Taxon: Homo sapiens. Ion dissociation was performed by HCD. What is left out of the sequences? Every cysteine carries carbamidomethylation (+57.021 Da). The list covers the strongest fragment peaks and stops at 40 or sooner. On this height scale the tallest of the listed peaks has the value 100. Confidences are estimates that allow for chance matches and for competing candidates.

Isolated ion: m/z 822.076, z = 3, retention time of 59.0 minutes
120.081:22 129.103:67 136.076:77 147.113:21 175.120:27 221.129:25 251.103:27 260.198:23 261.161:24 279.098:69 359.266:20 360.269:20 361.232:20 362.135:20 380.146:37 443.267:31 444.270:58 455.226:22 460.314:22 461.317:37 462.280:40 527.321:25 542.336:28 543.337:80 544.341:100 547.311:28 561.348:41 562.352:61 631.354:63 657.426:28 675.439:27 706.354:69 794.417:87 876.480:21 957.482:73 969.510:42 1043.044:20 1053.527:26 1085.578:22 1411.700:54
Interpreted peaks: 175.12 [y1], 631.35 [y6], 794.42 [y7], 957.48 [y8], 1085.58 [y9], 1411.70 [y12], 706.35 [y12^2], 876.48 [y15^2], 969.51 [y17^2], 1043.04 [y18^2], 279.10 [b2], 380.15 [b3], 1053.53 [b9], 362.14 [b3-18], 251.10 [a2], 455.23 [internal PNDK], 120.08 [imm(F)], 136.08 [imm(Y)]
Sequence: YDTFGELKVPNDKYYGAQTVR
Chance of being right: 99%
Modifications: none
Chemical formula: C112H166N28O35
Bonds covered: 10 of 20
Organism: Homo sapiens
Neutral mass: 2463.206 Da